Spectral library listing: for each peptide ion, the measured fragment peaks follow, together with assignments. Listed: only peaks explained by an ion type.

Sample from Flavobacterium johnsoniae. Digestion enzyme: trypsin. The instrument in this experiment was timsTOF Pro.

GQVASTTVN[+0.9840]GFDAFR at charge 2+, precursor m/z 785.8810
443.228=123 (b5)
508.253=151 (y4)
643.806=182 (y12²⁺)
655.317=153 (y5)
726.378=297 (b8-H2O)
827.364=1000 (y7)
926.445=155 (y8)
1027.477=153 (y9)
1215.570=153 (y11)
1286.592=229 (y12)
Estimated confidence: probable

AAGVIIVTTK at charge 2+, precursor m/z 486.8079
228.135=40 (int AGV)
299.169=42 (b4)
341.216=30 (int AGVI)
349.205=363 (y3)
430.261=74 (y4-H2O)
448.279=216 (y4)
544.343=33 (y5-NH3)
561.361=466 (y5)
656.431=31 (y6-H2O)
674.442=1000 (y6)
773.514=142 (y7)
830.534=741 (y8)
Estimated confidence: confident

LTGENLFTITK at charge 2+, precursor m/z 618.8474
248.159=61 (y2)
361.240=138 (y3)
383.190=55 (b4-H2O)
497.227=78 (b5-H2O)
562.304=104 (y10²⁺)
609.363=326 (y5)
609.839=116 (parent-H2O²⁺)
836.490=182 (y7)
876.450=63 (b8)
965.537=174 (y8)
1022.552=1000 (y9)
1123.596=198 (y10)
Estimated confidence: confident

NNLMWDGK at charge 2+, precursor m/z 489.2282
319.156=356 (y3)
342.170=120 (b3)
505.239=1000 (y4)
636.287=560 (y5)
749.358=448 (y6)
863.393=233 (y7)
Estimated confidence: confident

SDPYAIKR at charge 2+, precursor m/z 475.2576
286.186=15 (y2-NH3)
303.213=42 (y2)
332.161=28 (int PYA)
416.302=27 (y3)
487.336=348 (y4)
534.220=21 (b5)
650.399=364 (y5)
747.447=1000 (y6)
862.487=31 (y7)
949.510=64 (parent)
Estimated confidence: confident